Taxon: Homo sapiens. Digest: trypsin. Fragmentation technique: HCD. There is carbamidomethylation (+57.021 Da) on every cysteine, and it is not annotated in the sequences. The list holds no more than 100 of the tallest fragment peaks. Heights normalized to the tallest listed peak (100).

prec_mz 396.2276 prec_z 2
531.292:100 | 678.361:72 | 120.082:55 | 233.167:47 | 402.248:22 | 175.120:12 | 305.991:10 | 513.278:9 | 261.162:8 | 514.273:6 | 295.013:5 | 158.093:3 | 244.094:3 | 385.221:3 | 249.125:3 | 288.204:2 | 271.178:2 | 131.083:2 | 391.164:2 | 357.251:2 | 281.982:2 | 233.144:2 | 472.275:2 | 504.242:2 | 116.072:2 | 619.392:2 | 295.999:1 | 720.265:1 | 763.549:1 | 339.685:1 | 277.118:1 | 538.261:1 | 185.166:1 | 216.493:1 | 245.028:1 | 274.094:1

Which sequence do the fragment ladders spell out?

Precursor at m/z 396.2276 and 2+, hence neutral mass 790.441 Da.

Starting from water plus a proton (19.018), the y series reads from the C-terminus:
y1 175.120: +156.102 = R
y2 288.204: +113.084 = L/I
y3 402.248: +114.044 = N
y4 531.292: +129.044 = E
y5 678.361: +147.069 = F
Step from the final y ion to the whole peptide (MH+): 113.09 = L/I

Take a proton (1.007) as the start and read the b series from the N-terminus:
b2 261.162: +260.155 = a gap that may be F + L/I (this step gives no order)
b4 504.242: +243.080 = a gap that may be D + Q, or E + N (this step gives no order)
Subtract the last b ion from the whole peptide (MH+, less water): 269.20 = a gap that may be L/I + R (this step gives no order)

This spectrum was matched to LFENLR, which has a computed mass of 790.434 Da. The masses do not tell L from I, so that choice is not read from the ladders.

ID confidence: 99%
Explained peaks:
175.120: y1
288.204: y2
402.248: y3
531.292: y4
678.361: y5
339.685: y5 2+
261.162: b2
504.242: b4
158.093: y1-NH3
271.178: y2-NH3
385.221: y3-NH3
513.278: y4-H2O
514.273: y4-NH3
233.167: a2
244.094: internal EN
249.125: internal FE-CO
277.118: internal FE
391.164: internal FEN
120.082: imm(F)